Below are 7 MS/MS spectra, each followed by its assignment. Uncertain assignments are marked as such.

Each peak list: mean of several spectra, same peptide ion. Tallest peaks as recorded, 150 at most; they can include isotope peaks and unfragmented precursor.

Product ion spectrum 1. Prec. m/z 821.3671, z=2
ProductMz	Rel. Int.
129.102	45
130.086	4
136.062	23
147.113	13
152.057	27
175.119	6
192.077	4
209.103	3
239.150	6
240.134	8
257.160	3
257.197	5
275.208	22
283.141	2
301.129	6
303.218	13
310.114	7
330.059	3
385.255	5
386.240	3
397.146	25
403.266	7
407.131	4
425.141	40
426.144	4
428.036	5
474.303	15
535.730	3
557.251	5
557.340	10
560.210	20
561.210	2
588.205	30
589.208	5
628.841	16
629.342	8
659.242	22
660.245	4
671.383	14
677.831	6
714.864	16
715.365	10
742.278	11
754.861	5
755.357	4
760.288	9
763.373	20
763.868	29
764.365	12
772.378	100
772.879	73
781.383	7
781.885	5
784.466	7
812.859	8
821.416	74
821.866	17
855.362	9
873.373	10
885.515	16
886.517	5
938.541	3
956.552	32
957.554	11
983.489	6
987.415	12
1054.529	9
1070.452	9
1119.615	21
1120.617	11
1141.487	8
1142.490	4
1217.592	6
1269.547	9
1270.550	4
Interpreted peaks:
- parent-H3PO4^2+, 772.378
- parent-H3PO4^2+ isotope, 772.879
- y1-H2O, 129.102
- b4, 425.141
- y9-H3PO4, 956.552
- b5, 588.205
- a4, 397.146
- y2, 275.208
- b6, 659.242
- y10-H3PO4, 1119.615
- a5, 560.210
- y8-H3PO4, 885.515
- y11-H3PO4^2+, 628.841
- y13-H3PO4^2+, 714.864
- y4, 474.303
- y6-H3PO4, 671.383
- y1, 147.113
- b9, 987.415
- y9-H3PO4 isotope, 957.554
- y10-H3PO4 isotope, 1120.617
- b7-H2O, 742.278
- y5-H3PO4, 557.340
- b8, 873.373
- y13-H3PO4^2+ isotope, 715.365
- b7, 760.288
- y9, 1054.529
- b8-H2O, 855.362
- b10-H3PO4, 1070.452
- b12-H3PO4, 1269.547
- y11-H3PO4^2+ isotope, 629.342
- b11-H3PO4, 1141.487
- parent-NH3^2+, 812.859
- y3, 403.266
- internal-GDH, 310.114
- y7-H3PO4, 784.466
- y8, 983.489
- y10, 1217.592
- internal-HY, 301.129
- y11^2+, 677.831
- y3-H2O, 385.255
- b5 isotope, 589.208
- y8-H3PO4 isotope, 886.517
- y2-H2O, 257.197
- b6 isotope, 660.245
- b4 isotope, 426.144
- b12-H3PO4 isotope, 1270.550
- b11-H3PO4 isotope, 1142.490
- y1-NH3, 130.086
- b4-H2O, 407.131
- y3-NH3, 386.240
- b10-H3PO4^2+, 535.730
- internal-QK, 257.160
- a5 isotope, 561.210
Top hit: DGDHYATLNT(+79.97)AQKK
Confidence: high, 99%

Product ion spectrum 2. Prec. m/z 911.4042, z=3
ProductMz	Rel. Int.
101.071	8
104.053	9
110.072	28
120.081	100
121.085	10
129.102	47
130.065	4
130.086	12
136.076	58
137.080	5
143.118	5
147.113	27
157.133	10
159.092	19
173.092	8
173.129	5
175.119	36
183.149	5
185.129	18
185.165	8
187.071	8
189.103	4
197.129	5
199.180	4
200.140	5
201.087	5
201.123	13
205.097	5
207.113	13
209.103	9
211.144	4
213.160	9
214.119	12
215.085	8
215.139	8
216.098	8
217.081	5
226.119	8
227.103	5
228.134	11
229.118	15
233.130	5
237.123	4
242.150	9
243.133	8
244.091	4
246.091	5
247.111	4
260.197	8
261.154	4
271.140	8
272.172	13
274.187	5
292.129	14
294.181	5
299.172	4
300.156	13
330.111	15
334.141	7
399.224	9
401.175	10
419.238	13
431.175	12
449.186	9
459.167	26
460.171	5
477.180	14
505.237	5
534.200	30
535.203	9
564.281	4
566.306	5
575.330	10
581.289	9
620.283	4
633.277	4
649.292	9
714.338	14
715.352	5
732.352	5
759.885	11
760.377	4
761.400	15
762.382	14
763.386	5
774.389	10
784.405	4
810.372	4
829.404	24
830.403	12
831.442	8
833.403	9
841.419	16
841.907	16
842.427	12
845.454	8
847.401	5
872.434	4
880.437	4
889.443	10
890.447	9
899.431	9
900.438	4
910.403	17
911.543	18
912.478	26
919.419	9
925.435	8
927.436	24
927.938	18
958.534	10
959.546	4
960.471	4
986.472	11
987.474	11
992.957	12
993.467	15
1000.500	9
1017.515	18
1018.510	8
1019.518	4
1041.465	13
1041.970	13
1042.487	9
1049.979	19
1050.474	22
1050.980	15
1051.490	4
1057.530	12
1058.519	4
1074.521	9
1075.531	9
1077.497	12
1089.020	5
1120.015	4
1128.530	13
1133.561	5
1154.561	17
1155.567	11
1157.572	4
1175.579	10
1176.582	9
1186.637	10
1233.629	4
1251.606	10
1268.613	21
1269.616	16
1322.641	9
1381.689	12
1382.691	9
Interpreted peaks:
- immonium F, 120.081
- immonium Y, 136.076
- y1, 175.119
- b5, 534.200
- immonium H, 110.072
- b4-H2O, 459.167
- y15^2+, 927.436
- y10, 1268.613
- immonium W, 159.092
- y8, 1017.515
- y15^2+ isotope, 927.938
- y9, 1154.561
- y13^2+, 841.419
- y10 isotope, 1269.616
- y13^2+ isotope, 841.907
- y16^2+ isotope, 993.467
- b3, 330.111
- y6, 761.400
- b4, 477.180
- internal-SFG, 292.129
- y17-H2O^2+ isotope, 1041.970
- y19^2+, 1128.530
- y17-H2O^2+, 1041.465
- y16^2+, 992.957
- y11, 1381.689
- internal-LN, 228.134
- y9 isotope, 1155.567
- y12^2+, 759.885
- immonium F isotope, 121.085
- y7, 889.443
- y10-NH3, 1251.606
- y4, 575.330
- y17-H2O^2+ 2nd isotope, 1042.487
- y11 isotope, 1382.691
- immonium M, 104.053
- y7 isotope, 890.447
- b5 isotope, 535.203
- y8-NH3, 1000.500
- a4, 449.186
- internal-GE, 187.071
- immonium Q, 101.071
- y8 isotope, 1018.510
- a2, 215.085
- b4-H2O isotope, 460.171
- internal-FG, 205.097
- immonium Y isotope, 137.080
- internal-LN-CO, 200.140
- y8 2nd isotope, 1019.518
- y7-NH3, 872.434
- y12^2+ isotope, 760.377
- b6, 633.277
- y19-NH3^2+, 1120.015
Top hit: C(+39.99)VSFGVN(+0.98)MGDYHLNHQQGETWLR
Confidence: high, 99%

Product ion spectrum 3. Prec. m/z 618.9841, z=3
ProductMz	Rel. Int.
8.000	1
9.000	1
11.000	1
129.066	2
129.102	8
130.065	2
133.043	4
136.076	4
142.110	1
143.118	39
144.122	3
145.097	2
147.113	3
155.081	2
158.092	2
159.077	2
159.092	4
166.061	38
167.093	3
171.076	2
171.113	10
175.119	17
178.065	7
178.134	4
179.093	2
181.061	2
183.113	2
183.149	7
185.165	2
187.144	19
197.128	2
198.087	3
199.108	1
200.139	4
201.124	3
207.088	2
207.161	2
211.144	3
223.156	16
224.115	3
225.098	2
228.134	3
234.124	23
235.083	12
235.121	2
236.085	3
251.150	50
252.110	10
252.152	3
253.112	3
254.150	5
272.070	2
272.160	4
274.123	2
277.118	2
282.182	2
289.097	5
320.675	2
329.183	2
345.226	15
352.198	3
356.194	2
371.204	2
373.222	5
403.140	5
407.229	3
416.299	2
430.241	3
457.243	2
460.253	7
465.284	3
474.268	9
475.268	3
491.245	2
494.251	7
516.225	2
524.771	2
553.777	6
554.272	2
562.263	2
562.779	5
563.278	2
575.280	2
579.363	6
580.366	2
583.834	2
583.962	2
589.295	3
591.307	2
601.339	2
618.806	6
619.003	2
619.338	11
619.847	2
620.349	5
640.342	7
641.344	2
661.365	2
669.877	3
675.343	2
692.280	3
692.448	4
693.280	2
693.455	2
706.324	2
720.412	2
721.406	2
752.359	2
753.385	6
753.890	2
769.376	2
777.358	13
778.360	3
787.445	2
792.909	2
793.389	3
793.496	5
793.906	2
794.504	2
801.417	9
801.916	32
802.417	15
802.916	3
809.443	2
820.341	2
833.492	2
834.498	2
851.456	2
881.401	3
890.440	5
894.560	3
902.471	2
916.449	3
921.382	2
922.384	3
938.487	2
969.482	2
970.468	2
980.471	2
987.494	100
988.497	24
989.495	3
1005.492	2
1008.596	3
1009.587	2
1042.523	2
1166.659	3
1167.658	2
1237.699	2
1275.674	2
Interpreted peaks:
- y1, 175.119
- y4, 579.363
- y6, 793.496
- b2, 289.097
- immonium Y, 136.076
- y5, 692.448
- a1, 133.043
- y3-NH3^2+, 200.139
- y8, 1008.596
- y12^2+, 669.877
- y10, 1166.659
- y3, 416.299
- b2-NH3, 272.070
- y1-NH3, 158.092
- y11, 1237.699
- y6 isotope, 794.504
- y4 isotope, 580.366
- y5 isotope, 693.455
- y10^2+, 583.834
- y12-NH3^2+, 661.365
- y8 isotope, 1009.587
- y10 isotope, 1167.658
Top hit: C(+57.02)QN(+0.98)ITAGTNTTLYLKR
Confidence: fairly high, 85%

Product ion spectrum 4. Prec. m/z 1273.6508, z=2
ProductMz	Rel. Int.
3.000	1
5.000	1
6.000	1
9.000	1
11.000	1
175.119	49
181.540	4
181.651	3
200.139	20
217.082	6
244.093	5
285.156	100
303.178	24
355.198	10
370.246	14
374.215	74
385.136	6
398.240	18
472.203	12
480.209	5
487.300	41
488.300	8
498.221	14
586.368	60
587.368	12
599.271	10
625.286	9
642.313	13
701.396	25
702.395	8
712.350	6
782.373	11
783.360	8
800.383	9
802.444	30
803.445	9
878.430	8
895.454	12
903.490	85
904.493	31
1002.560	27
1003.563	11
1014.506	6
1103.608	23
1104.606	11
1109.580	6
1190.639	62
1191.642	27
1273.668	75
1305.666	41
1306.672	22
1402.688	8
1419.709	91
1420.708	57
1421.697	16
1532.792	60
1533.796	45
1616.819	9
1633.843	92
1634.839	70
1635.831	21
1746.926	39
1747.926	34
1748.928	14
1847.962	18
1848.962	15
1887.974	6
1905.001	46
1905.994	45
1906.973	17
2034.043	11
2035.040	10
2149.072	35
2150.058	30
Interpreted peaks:
- b3, 285.156
- y15, 1633.843
- y13, 1419.709
- y8, 903.490
- parent^2+, 1273.668
- y3, 374.215
- y15 isotope, 1634.839
- y11, 1190.639
- y5, 586.368
- y14, 1532.792
- y13 isotope, 1420.708
- y1, 175.119
- y18, 1905.001
- y18 isotope, 1905.994
- y14 isotope, 1533.796
- y12, 1305.666
- y4, 487.300
- y16, 1746.926
- y20, 2149.072
- y16 isotope, 1747.926
- y8 isotope, 904.493
- y7, 802.444
- y20 isotope, 2150.058
- y9, 1002.560
- y11 isotope, 1191.642
- y6, 701.396
- y2, 303.178
- y10, 1103.608
- y12 isotope, 1306.672
- y15 2nd isotope, 1635.831
- b4, 398.240
- y17, 1847.962
- y18 2nd isotope, 1906.973
- y13 2nd isotope, 1421.697
- y17 isotope, 1848.962
- a4, 370.246
- y16 2nd isotope, 1748.928
- b6, 642.313
- internal-NLN(+0.98)E, 472.203
- y5 isotope, 587.368
- b9-H2O, 895.454
- b8-H2O, 782.373
- y9 isotope, 1003.563
- y10 isotope, 1104.606
- y19, 2034.043
- y19 isotope, 2035.040
- b8, 800.383
- y7 isotope, 803.445
- b6-NH3, 625.286
- y15-NH3, 1616.819
- b8-NH3, 783.360
- y4 isotope, 488.300
- y13-NH3, 1402.688
- y6 isotope, 702.395
- internal-TD, 217.082
- y18-NH3, 1887.974
- b11-H2O, 1109.580
- b10, 1014.506
Top hit: AVNLN(+0.98)EGTLTLNDSTVTTDVIAQR
Confidence: high, 99%

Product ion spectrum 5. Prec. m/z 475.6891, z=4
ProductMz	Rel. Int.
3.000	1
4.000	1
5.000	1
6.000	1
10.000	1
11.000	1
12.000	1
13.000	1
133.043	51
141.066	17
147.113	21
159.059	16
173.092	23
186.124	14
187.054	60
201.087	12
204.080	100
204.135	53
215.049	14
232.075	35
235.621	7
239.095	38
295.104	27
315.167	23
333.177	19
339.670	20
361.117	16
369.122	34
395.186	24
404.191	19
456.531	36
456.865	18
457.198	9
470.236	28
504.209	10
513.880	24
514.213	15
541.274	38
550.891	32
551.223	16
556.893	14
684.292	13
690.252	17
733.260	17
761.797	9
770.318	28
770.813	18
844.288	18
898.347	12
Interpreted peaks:
- a2, 204.080
- y2, 204.135
- a1, 133.043
- y5, 541.274
- y11^3+, 456.531
- b2, 232.075
- y4, 470.236
- y13^2+, 770.318
- y13^3+, 513.880
- y7-H2O^2+, 395.186
- y3-H2O, 315.167
- internal-AE-CO, 173.092
- y1, 147.113
- y6^2+, 339.670
- y3, 333.177
- y7^2+, 404.191
- y13^2+ isotope, 770.813
- y11^3+ isotope, 456.865
- b3, 361.117
- y13^3+ isotope, 514.213
- y14^3+, 556.893
- y2-H2O, 186.124
- y11^2+, 684.292
- internal-AE, 201.087
- y11^3+ 2nd isotope, 457.198
- y13-NH3^2+, 761.797
- y4^2+, 235.621
Top hit: C(+57.02)AEGDC(+57.02)REDEHAHEGK
Confidence: high, 99%

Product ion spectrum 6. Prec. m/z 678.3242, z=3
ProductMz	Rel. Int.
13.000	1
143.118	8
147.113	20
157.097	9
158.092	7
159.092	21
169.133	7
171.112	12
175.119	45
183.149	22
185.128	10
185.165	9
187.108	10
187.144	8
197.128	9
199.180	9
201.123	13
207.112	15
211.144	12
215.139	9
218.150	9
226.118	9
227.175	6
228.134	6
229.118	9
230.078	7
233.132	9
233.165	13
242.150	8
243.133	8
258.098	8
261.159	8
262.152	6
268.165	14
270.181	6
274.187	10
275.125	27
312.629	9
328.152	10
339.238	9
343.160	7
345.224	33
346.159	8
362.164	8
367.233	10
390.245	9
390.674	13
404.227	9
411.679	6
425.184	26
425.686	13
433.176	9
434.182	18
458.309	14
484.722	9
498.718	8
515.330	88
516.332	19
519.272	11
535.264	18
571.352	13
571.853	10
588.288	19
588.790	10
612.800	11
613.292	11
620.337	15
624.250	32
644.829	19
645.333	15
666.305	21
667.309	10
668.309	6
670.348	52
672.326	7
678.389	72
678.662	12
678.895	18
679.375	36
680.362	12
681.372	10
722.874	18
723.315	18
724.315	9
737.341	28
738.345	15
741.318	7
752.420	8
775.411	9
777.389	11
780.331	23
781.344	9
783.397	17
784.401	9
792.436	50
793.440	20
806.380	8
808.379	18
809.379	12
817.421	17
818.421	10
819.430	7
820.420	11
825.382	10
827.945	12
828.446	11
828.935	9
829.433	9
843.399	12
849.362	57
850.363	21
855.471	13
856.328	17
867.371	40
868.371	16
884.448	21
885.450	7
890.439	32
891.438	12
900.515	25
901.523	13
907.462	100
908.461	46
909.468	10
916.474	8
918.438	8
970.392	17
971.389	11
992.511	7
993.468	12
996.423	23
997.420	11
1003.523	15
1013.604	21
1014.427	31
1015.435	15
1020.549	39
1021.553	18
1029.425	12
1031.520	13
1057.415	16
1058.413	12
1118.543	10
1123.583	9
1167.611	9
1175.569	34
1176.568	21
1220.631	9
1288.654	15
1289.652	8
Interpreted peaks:
- y1, 175.119
- y7, 737.341
- y6, 666.305
- y5, 535.264
- y8, 808.379
- y7 isotope, 738.345
- b8, 843.399
- y8 isotope, 809.379
- b12^2+, 613.292
- y6 isotope, 667.309
- b8-H2O, 825.382
- y4, 404.227
- parent-H2O^3+, 672.326
- y1-NH3, 158.092
- y6 2nd isotope, 668.309
- y2, 262.152
Top hit: ATDLHFASPVN(+0.98)AAAMMAASR
Confidence: fairly high, 90%

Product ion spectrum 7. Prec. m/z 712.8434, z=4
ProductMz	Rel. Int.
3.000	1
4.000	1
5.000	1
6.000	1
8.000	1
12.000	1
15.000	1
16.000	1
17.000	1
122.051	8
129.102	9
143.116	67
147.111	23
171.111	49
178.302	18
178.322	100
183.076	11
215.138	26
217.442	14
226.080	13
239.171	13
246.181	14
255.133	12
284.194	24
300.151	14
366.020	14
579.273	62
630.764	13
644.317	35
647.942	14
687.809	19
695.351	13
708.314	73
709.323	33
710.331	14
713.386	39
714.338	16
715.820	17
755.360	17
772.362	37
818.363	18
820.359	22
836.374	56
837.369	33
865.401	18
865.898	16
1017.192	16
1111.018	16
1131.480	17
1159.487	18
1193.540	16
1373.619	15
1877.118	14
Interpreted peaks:
- y6, 708.314
- a2, 143.116
- y5, 579.273
- y7, 836.374
- b2, 171.111
- b14^2+, 772.362
- y11-H2O^2+, 644.317
- y6 isotope, 709.323
- y7 isotope, 837.369
- b3, 284.194
- y1, 147.111
- y7-H2O, 818.363
- b13^2+, 715.820
- y6 2nd isotope, 710.331
- y2, 246.181
- y1-H2O, 129.102
Top hit: AVIESEN(+0.98)SAERDQLLENLQEGM(+15.99)EVK
Confidence: medium, 80%
Other candidates: AVIESENSAERDQLLEN(+0.98)LQEGM(+15.99)EVK [very low, 5%]
The site of the modification is ambiguous.

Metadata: Origin (species): Escherichia coli. Fragmented by HCD.